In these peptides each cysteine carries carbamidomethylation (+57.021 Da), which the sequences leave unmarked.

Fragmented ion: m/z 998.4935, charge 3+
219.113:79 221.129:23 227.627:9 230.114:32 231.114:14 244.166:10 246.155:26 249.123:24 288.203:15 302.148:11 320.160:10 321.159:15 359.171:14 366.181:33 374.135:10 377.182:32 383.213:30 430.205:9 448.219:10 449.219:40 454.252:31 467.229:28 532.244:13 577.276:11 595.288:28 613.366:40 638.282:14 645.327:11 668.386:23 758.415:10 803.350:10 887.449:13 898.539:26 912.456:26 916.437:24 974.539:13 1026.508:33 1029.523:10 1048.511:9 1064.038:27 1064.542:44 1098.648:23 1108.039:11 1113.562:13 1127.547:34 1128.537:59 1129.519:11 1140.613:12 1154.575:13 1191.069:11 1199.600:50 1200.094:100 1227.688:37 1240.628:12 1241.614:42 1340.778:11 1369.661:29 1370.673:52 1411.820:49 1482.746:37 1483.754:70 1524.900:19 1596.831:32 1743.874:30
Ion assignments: 246.155 [y2 +AR] | 383.213 [y3 +H] | 454.252 [y4 +A] | 227.627 [y4 2+] | 668.386 [y6 +TI] | 912.456 [y8 +EN(+0.98)] | 1128.537 [y10 +TD] | 1241.614 [y11 +L] | 1370.673 [y12 +E] | 1483.754 [y13 +I] | 1596.831 [y14 +I] | 1743.874 [y15 +F] | 1064.542 [y19 2+] | 1108.039 [y20 2+ +S] | 1200.094 [y22 2+ +PS] | 219.113 [b2 +FA] | 366.181 [b3 +F] | 467.229 [b4 +T] | 595.288 [b5 +Q] | 448.219 [y8-NH3 2+] | 1191.069 [y22-H2O 2+] | 449.219 [b4-H2O] | 577.276 [b5-H2O] | 221.129 [internal FT-CO] | 230.114 [internal TQ] | 231.114 [internal FT-H2O] | 249.123 [internal FT] | 302.148 [internal AFT-H2O] | 320.160 [internal AFT] | 359.171 [internal FTQ-H2O] | 377.182 [internal FTQ] | 532.244 [internal PGTEF] | 645.327 [internal PGTEFI]
Suggested sequence: FAFTQPSSPGTEFIIELTDEN(+0.98)TIAHAR (confidence 95%)
PTMs: deamidation on N21 | Formula: C134H201N33O45 | Precursor error: +4.4 ppm | Matched intensity: 61% | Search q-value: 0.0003 | Organism: Myxococcus xanthus | Measured neutral mass: 2992.459 Da

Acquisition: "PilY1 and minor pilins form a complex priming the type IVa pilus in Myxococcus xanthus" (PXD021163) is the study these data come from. Material from Myxococcus xanthus DK 1622 was analysed. Sample details: strain: DK1622 derivative. Proteolysis was carried out with trypsin. Spectra were acquired on Q Exactive.